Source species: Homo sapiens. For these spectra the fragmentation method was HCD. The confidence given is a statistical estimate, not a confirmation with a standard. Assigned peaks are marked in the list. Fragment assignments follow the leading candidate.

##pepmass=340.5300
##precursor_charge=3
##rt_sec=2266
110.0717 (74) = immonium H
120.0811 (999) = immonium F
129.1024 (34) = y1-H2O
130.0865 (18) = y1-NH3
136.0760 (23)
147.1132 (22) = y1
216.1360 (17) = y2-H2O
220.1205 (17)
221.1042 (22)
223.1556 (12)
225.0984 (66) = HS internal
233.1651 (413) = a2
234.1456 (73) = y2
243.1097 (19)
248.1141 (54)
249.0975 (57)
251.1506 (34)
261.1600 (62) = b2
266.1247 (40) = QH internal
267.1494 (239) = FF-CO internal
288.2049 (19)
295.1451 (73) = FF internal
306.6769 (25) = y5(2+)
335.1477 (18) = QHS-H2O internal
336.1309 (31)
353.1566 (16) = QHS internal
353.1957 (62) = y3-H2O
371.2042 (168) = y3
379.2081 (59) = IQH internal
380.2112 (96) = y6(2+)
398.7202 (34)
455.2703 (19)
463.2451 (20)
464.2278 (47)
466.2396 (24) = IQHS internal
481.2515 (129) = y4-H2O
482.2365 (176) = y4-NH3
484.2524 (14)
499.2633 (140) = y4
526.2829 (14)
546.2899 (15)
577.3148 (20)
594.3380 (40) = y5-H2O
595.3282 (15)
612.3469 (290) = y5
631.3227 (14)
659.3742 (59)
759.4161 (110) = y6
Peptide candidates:
1. LFFIQHSK (90%)
Modifications: none | Chemical formula: C50H74N12O11 | Calculated monoisotopic mass: 1018.5600 Da | Intensity explained: 86% | Bonds covered: 6 of 7 | Source protein: Serpin B6 (SERPINB6, P35237) | Neutral mass: 1018.568 Da | Residues whose order the peaks leave open: L1-F2